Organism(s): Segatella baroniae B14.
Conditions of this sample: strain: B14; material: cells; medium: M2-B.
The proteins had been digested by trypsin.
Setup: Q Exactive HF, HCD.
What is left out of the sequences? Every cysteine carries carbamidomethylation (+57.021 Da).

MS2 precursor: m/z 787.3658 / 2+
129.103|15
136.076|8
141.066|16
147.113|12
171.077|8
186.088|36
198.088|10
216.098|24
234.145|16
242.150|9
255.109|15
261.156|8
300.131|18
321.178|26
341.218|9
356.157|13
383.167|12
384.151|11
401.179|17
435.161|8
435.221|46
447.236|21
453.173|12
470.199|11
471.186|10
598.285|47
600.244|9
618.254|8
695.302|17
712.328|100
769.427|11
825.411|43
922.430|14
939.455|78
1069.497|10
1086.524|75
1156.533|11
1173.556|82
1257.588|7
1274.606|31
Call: GGANTSFNINYNSSK
Estimated confidence: 0.99
PTMs: none; Calculated monoisotopic mass: 1572.7168 Da; Precursor mass error: +0.1 ppm; Bond coverage: 12 of 14; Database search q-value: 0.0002; Protein: Putative TonB dependent receptor (PBR_1295, D8DTP4); Location: 248-262
Ion assignments: 129.103 = y(1)-H2O+; 136.076 = imm. Y; 147.113 = y(1)+; 186.088 = b(3)+; 198.088 = int. NT-H2O; 216.098 = int. NT; 234.145 = y(2)+; 300.131 = b(4)+; 321.178 = y(3)+; 383.167 = b(5)-H2O+; 384.151 = b(5)-NH3+; 401.179 = b(5)+; 435.221 = y(4)+; 470.199 = b(6)-H2O+; 471.186 = b(6)-NH3+; 598.285 = y(5)+; 618.254 = b(7)-NH3+; 695.302 = y(6)-NH3+; 712.328 = y(6)+; 825.411 = y(7)+; 922.430 = y(8)-NH3+; 939.455 = y(8)+; 1069.497 = y(9)-NH3+; 1086.524 = y(9)+; 1156.533 = y(10)-NH3+; 1173.556 = y(10)+; 1257.588 = y(11)-NH3+; 1274.606 = y(11)+